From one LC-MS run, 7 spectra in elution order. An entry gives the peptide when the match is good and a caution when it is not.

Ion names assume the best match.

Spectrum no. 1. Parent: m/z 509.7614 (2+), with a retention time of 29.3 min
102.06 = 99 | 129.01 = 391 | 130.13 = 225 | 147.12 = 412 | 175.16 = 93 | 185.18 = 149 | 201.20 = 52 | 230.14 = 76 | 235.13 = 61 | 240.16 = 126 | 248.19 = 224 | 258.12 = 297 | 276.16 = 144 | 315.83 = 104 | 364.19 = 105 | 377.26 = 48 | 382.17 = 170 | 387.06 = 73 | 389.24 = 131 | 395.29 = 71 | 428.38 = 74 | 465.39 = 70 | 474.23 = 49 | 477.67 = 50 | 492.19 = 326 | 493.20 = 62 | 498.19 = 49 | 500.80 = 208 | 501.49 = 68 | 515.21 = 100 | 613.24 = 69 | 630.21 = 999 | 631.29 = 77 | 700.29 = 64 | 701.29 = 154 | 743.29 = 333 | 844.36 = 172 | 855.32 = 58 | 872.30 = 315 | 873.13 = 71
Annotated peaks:
| m/z | ion |
|---|---|
| 147.12 | y(1) |
| 276.16 | y(2) |
| 389.24 | y(3) |
| 258.12 | b(2) |
| 387.06 | b(3) |
| 515.21 | b(4) |
| 630.21 | b(5) |
| 315.83 | b(5)++ |
| 743.29 | b(6) |
| 872.30 | b(7) |
| 240.16 | b(2)-H2O |
| 498.19 | b(4)-NH3 |
| 613.24 | b(5)-NH3 |
| 855.32 | b(7)-NH3 |
| 129.01 | a(1) |
| 230.14 | a(2) |
| 844.36 | y(7)-H2O or a(7) |
| 500.80 | precursor-H2O++ |
| 631.29 | b(5) isotope |
| 873.13 | b(7) isotope |
Peptide matches:
1. RTEQDIEK 0.99
Residues the ladder does not order: R1-T2

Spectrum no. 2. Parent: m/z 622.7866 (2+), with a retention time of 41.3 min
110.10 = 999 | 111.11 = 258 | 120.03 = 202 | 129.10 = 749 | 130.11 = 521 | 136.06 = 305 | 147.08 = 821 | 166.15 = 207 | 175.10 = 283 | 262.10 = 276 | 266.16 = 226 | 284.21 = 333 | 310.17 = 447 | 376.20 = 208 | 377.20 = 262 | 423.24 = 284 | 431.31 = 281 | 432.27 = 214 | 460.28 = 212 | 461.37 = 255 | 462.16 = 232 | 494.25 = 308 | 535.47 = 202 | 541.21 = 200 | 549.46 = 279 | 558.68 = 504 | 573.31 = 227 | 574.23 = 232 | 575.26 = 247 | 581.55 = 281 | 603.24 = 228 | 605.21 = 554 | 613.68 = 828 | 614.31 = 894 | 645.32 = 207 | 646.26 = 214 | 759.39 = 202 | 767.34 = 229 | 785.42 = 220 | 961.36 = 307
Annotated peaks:
| m/z | ion |
|---|---|
| 147.08 | y(1) |
| 310.17 | y(2) |
| 423.24 | y(3) |
| 494.25 | y(4) |
| 558.68 | y(9)++ |
| 129.10 | y(1)-H2O |
| 603.24 | b(5)-NH3 |
| 613.68 | precursor-H2O++ |
| 136.06 | immonium Y |
Peptide matches:
1. QSQEM[+15.9949]MALYK 0.85
2. QSQEMM[+15.9949]ALYK 0.10
The peaks do not settle the modification site.
Residues the ladder does not order: S2-M6

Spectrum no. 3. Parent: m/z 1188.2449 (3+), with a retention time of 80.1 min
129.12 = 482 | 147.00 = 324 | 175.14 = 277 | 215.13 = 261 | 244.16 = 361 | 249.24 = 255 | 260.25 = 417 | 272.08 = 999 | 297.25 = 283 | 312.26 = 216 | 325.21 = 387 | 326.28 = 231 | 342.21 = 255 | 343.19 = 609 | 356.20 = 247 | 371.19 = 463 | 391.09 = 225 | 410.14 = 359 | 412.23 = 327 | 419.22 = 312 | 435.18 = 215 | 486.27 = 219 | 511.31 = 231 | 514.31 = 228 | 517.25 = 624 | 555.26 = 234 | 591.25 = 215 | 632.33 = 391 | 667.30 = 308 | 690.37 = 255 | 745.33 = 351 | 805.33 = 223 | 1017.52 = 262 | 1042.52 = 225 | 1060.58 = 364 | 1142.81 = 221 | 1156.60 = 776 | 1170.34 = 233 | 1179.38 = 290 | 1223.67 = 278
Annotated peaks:
| m/z | ion |
|---|---|
| 147.00 | y(1) |
| 260.25 | y(2) |
| 517.25 | y(4) |
| 632.33 | y(5) |
| 745.33 | y(6) |
| 1060.58 | y(9) |
| 1223.67 | y(10) |
| 215.13 | b(2) |
| 272.08 | b(3) |
| 371.19 | b(4) |
| 690.37 | b(7) |
| 805.33 | b(8) |
| 1170.34 | b(22)++ |
| 129.12 | y(1)-H2O |
| 1042.52 | y(9)-H2O |
| 244.16 | a(3) |
| 343.19 | a(4) |
| 591.25 | a(6) |
Peptide matches:
1. VDGVFTADPAKDPSATM[+15.9949]YDQLTYSEVLDKELK 0.90
Residues the ladder does not order: V1-D2, F5-A7, P9-T22, S24-V26, K29-E30

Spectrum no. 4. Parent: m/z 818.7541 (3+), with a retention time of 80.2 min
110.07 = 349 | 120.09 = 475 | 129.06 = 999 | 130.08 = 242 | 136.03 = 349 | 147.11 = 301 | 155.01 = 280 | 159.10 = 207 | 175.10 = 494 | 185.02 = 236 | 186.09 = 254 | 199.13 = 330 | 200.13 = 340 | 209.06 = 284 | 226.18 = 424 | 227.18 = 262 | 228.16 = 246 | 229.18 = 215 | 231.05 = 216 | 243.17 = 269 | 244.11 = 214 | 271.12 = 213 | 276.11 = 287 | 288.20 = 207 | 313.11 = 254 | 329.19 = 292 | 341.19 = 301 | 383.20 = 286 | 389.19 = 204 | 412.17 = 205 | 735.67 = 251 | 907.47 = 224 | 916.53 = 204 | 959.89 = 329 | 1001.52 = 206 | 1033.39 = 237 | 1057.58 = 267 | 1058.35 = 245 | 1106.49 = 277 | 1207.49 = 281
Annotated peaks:
| m/z | ion |
|---|---|
| 175.10 | y(1) |
| 288.20 | y(2) |
| 916.53 | y(16)++ |
| 959.89 | y(17)++ |
| 1033.39 | y(18)++ |
| 276.11 | b(2) |
| 389.19 | b(3) |
| 271.12 | y(2)-NH3 |
| 341.19 | y(3)-H2O |
| 907.47 | y(16)-H2O++ |
| 120.09 | immonium F |
| 136.03 | immonium Y |
| 159.10 | immonium W |
Peptide matches:
1. KFLM[+15.9949]SSPWRPDYC[+57.0215]AVIAGALR 0.90
Residues the ladder does not order: K1-F2, S6-A19

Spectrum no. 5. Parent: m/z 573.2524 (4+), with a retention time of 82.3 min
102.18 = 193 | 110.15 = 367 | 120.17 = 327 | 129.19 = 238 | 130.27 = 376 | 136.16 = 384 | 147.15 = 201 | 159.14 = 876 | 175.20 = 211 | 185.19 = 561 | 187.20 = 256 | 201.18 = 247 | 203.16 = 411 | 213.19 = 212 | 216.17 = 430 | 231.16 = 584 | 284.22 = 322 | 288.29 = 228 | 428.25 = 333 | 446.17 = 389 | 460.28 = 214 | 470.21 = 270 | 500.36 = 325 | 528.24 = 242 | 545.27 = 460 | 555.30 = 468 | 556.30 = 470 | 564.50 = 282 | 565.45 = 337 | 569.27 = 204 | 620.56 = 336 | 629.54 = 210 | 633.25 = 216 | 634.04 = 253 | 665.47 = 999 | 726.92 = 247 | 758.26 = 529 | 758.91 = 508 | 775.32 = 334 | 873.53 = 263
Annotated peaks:
| m/z | ion |
|---|---|
| 147.15 | y(1) |
| 284.22 | y(2) |
| 470.21 | y(3) |
| 569.27 | y(4) |
| 565.45 | y(8)++ |
| 665.47 | y(10)++ |
| 873.53 | y(13)++ |
| 231.16 | b(2) |
| 446.17 | b(4) |
| 545.27 | b(5) |
| 775.32 | b(7) |
| 129.19 | y(1)-H2O |
| 528.24 | b(5)-NH3 |
| 203.16 | a(2) |
| 110.15 | immonium H |
| 120.17 | immonium F |
| 159.14 | immonium W |
Peptide matches:
1. DDSQVTEWAEM[+15.9949]HFEVWHK 0.99
Residues the ladder does not order: S3-Q4, T6-E7, A9-E10, M11-E14

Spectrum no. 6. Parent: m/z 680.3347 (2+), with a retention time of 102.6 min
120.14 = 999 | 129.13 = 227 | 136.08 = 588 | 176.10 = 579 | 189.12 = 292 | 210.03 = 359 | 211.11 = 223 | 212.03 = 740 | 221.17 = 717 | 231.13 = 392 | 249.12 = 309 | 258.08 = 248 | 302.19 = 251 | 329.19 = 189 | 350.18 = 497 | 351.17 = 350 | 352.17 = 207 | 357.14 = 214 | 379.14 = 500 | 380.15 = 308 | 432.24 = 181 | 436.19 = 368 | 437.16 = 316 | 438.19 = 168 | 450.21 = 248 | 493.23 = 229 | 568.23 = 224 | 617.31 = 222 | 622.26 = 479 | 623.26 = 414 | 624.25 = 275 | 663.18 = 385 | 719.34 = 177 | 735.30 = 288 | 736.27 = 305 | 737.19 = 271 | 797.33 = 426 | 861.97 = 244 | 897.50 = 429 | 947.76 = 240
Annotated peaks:
| m/z | ion |
|---|---|
| 736.27 | b(7) |
| 129.13 | y(1)-H2O |
| 719.34 | y(6)-H2O or b(7)-NH3 |
Peptide matches:
1. FLFGSALSEM[+15.9949]NK 0.60
2. anything else 0.40

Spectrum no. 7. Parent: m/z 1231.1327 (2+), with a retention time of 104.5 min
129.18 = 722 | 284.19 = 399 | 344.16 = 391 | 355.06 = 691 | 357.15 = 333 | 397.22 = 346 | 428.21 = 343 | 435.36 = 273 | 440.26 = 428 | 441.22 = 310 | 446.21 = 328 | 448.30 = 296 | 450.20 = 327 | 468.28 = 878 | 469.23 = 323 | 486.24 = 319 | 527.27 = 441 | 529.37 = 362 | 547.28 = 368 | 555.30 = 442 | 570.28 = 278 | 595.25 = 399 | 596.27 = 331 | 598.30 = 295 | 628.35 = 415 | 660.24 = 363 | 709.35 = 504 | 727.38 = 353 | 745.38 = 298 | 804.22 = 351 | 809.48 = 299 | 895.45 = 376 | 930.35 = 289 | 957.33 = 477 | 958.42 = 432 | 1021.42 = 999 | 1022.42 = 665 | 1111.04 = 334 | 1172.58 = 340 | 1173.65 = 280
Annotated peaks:
| m/z | ion |
|---|---|
| 448.30 | y(4) |
| 595.25 | y(5) |
| 809.48 | y(7) |
| 1021.42 | y(9) |
| 709.35 | b(7) |
| 1022.42 | y(9) isotope |
Peptide matches:
1. LKPGEALSFIDGLVPDTLM[+15.9949]DDAK 0.90
Residues the ladder does not order: L1-L7, S8-V14, P15-D16, T17-L18, D20-K23

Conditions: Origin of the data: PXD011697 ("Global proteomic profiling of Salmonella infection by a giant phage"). Species sampled: Salmonella phage SPN3US. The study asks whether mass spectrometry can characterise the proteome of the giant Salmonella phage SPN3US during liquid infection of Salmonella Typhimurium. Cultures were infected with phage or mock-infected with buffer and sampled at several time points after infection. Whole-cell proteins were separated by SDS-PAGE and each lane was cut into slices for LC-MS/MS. Conditions of this sample: material: cells; medium: M9CA medium with glucose. The digestion used trypsin. Instrument | Orbitrap Fusion Lumos. Fragment masses are of low resolution, good to about 0.5 m/z.